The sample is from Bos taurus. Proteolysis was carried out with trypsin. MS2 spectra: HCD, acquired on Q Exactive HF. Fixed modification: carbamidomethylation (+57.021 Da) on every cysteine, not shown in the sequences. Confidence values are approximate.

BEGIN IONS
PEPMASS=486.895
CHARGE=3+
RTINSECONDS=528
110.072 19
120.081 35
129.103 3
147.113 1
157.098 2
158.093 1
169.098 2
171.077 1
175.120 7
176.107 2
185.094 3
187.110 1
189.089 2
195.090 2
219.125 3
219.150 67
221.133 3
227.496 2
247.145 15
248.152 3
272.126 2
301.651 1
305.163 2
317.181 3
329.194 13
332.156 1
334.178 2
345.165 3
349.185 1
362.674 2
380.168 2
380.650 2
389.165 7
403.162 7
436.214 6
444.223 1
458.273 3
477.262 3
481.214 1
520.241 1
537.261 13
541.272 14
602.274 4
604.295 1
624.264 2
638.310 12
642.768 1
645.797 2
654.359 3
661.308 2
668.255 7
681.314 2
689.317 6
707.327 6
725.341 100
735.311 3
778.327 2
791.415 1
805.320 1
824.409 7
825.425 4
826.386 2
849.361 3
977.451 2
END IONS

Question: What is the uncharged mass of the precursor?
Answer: The neutral mass is 1457.663 Da, from (m/z − 1.00728) × 3.

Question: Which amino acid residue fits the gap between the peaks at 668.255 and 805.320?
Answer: The gap amounts to 137.065; the matching residue is histidine (H) at residue mass 137.059.

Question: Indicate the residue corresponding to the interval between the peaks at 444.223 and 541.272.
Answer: The gap amounts to 97.049; the matching residue is proline (P) at residue mass 97.053.

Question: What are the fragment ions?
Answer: y1 +R = 175.120 | y3 +GP = 329.194 | y4 +D = 444.223 | y5 +P = 541.272 | y6 +L = 654.359 | y7 +H = 791.415 | y10++ +QCQ = 604.295 | y12++ +GG = 661.308 | b2 +HG = 195.090 | b4 +GQ = 380.168 | b6 +CQ = 668.255 | b7 +H = 805.320 | b7++ = 403.162 | y1-NH3 = 158.093 | p-NH3+++ = 481.214 | H immonium = 110.072

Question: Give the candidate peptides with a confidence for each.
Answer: HGGQCQHLPDGPR [99%]